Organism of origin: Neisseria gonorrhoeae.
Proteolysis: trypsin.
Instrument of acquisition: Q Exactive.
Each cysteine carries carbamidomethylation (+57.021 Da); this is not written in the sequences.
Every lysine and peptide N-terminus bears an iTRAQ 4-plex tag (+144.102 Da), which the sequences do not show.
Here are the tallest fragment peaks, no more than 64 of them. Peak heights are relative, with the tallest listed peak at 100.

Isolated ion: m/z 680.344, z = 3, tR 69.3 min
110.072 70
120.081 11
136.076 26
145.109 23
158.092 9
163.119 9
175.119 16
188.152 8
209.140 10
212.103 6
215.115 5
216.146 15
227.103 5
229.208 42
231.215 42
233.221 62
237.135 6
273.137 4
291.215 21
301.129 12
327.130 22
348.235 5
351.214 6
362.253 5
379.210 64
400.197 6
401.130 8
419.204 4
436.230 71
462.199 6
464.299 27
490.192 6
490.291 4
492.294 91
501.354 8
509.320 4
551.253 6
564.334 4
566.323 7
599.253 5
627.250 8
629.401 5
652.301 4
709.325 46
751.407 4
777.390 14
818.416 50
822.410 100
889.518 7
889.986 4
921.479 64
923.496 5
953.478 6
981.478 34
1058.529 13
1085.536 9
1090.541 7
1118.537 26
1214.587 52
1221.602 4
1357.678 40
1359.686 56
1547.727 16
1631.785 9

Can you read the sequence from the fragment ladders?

The precursor ion at m/z 680.344 carries charge 3+, so its neutral mass is 2038.010 Da.

The y series is read from the C-terminus and starts from water plus a proton (19.018):
y1 175.119: +156.101 = R
y(n) 436.230: +261.111 = a gap that may be F + N (this step gives no order)
y(n) 551.253: +115.023 = D
y(n) 652.301: +101.048 = T
y(n) 709.325: +57.024 = G
y(n) 822.410: +113.085 = L/I
y(n) 921.479: +99.069 = V
y(n) 1058.529: +137.050 = H
y(n) 1221.602: +163.073 = Y
y(n) 1547.727: +326.125 = maybe Y + Y
Beyond the last y ion, up to the whole peptide (MH+): 491.29 = a gap of unknown composition

b series, read from the N-terminus, beginning at a proton (1.007):
b1 216.146: +215.139 = A with the terminal +144.10
b2 379.210: +163.064 = Y
b3 492.294: +113.084 = L/I
b(n) 818.416: +326.122 = maybe Y + Y
b(n) 981.478: +163.062 = Y
b(n) 1118.537: +137.059 = H

Reading, N- to C-terminus: AYL{326.122}YHVLGTD{261.111}R (unresolved stretches are given as masses). L = Leu or Ile.

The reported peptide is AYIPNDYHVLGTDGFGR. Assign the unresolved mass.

PND weighs 326.123, for the gap of 326.122.
GFG weighs 261.111, for the gap of 261.111.
Total: 2038.003 Da calculated, 2038.010 Da from the precursor.

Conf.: very high
Ion assignments: y1 +R at 175.119 | y4 +GFG at 436.230 | y5 +D at 551.253 | y6 +T at 652.301 | y7 +G at 709.325 | y8 +L at 822.410 | y9 +V at 921.479 | y10 +H at 1058.529 | y11 +Y at 1221.602 | y14 +PND at 1547.727 | b1 +A at 216.146 | b2 +Y at 379.210 | b3 +I at 492.294 | b6 +PND at 818.416 | b7 +Y at 981.478 | b8 +H at 1118.537 | y1-NH3 at 158.092 | y2-NH3 at 215.115 | y4-NH3 at 419.204 | a1 at 188.152 | a2 at 351.214 | a3 at 464.299 | a7 at 953.478 | a8 at 1090.541 | int(HV-CO) at 209.140 | int(PN) at 212.103 | int(HV) at 237.135 | int(YH-CO) at 273.137 | int(YH) at 301.129 | int(PND) at 327.130 | int(YHV) at 400.197 | int(PNDY) at 490.192 | int(PNDYH) at 627.250 | immonium H at 110.072 | immonium F at 120.081 | immonium Y at 136.076 | tag ion at 145.109